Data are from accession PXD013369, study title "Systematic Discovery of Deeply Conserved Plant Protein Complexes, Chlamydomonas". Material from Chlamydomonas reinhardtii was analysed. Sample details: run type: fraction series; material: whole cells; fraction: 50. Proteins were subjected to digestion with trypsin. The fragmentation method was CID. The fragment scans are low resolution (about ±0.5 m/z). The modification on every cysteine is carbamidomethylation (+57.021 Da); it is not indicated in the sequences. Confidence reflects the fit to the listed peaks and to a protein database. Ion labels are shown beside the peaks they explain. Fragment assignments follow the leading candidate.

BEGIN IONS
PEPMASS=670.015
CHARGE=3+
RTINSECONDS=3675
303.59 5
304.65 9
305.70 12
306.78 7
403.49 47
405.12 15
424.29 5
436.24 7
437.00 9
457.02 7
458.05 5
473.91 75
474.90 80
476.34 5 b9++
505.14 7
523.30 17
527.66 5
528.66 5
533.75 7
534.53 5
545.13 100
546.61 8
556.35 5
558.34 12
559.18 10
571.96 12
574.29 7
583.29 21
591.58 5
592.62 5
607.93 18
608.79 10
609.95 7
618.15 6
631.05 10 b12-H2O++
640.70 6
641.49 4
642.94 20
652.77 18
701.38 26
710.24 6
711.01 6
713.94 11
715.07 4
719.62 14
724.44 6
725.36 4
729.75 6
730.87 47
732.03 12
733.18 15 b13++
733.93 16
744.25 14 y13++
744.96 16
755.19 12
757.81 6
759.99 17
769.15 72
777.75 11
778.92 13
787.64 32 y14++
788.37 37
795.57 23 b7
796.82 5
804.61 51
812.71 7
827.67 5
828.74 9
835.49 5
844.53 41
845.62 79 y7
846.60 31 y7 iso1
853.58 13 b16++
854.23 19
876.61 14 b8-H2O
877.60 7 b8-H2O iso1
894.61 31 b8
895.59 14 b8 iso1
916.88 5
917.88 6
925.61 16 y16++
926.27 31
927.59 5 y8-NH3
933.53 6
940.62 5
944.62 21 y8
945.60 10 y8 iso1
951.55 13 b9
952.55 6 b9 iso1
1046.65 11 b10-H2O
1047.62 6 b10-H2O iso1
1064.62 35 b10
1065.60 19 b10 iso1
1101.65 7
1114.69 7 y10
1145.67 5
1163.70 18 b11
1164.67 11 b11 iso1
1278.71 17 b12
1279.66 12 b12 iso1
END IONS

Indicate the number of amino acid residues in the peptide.
It contains 18 residues.

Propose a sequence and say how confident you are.
ASYLSSWVGLVDWAAVQR (secure)

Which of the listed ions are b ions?
b7, b8, b9, b10, b11, b12, b13 and b16.

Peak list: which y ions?
y7, y8, y10, y13, y14 and y16.

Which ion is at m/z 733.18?
The identity of the m/z 733.18 peak is b13++: the first 13 residues (ASYLSSWVGLVDW), charge 2+.

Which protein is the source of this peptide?
superoxide dismutase (MSD3, A8J3M8), residues 255 to 272.